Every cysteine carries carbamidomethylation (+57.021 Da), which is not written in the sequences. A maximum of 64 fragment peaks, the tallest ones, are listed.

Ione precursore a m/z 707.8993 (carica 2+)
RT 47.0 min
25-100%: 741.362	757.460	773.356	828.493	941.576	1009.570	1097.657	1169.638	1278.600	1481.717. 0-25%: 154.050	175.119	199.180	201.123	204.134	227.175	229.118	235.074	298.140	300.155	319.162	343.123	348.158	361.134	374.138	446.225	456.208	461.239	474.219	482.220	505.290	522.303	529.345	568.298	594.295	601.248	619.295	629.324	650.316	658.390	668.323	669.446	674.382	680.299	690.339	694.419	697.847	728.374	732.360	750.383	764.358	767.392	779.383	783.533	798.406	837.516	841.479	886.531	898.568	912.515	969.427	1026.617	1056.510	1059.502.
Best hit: SASDILAVELLQR, 99%
Mods: none | Formula: C61H107N17O21 | Calculated mass: 1413.7827 Da | Precursor error: +0.9 ppm | Bond coverage: 7 of 12 | Observed mass: 1413.784 Da | Residues whose order the peaks leave open: S1-D4, L10-Q12
Explained peaks:
175.119: y(1)
529.345: y(4)
658.390: y(5)
757.460: y(6)
828.493: y(7)
941.576: y(8)
361.134: b(4)
474.219: b(5)
343.123: b(4)-H2O
456.208: b(5)-H2O
446.225: a(5)
300.155: int(AVE)

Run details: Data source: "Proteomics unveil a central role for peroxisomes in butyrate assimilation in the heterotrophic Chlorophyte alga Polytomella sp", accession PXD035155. Derived from Polytomella sp. SAG 198.80. Sample conditions: strain: SAG 198.80; material: cells; medium: HBP medium with butyrate (1 gC/L); time: exponential growth phase. The digesting enzyme was trypsin. Instrument used: Q Exactive HF.